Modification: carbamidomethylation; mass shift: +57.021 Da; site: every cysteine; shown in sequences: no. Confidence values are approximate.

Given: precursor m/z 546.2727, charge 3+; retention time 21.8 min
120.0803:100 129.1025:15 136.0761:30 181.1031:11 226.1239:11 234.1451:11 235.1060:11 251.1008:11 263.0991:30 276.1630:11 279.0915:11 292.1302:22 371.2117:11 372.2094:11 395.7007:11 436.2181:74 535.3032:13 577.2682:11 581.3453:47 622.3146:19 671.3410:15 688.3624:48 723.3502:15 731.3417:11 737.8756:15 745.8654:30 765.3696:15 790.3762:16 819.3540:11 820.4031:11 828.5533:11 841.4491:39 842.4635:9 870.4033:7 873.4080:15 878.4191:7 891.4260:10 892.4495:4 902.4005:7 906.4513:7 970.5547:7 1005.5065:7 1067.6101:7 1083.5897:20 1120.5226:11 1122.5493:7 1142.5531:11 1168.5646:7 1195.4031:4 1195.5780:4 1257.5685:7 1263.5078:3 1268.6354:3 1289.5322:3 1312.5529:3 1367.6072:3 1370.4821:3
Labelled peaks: 234.1451 -> y2, 581.3453 -> y5, 841.4491 -> y7, 1083.5897 -> y9, 263.0991 -> b2, 577.2682 -> b9++, 745.8654 -> b12++, 129.1025 -> y1-H2O, 235.1060 -> a2, 120.0803 -> Imm-F, 136.0761 -> Imm-Y
Best hit: FDYQNKPYPLHSK
How sure: probable, 95%
Next best: none close
Elemental formula: C77H109N19O21
Calculated monoisotopic mass: 1635.8045 Da
Bond coverage: 7 of 12
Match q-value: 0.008
Protein match: Agglutinin domain-containing protein (E5676_scaffold266G001170, A0A5A7TF97)
Position in protein: 454-466
Order not fixed by the main ion series: F1-D2, Y3-Q4, N5-K6, P7-Y8, L10-H11

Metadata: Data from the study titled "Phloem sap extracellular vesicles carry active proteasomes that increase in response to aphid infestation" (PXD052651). The biological source of the sample is Cucumis melo var. momordica. Recorded for this sample: material: phloem sap extracellular vesicles. Digested with trypsin. Instrument | TripleTOF 5600.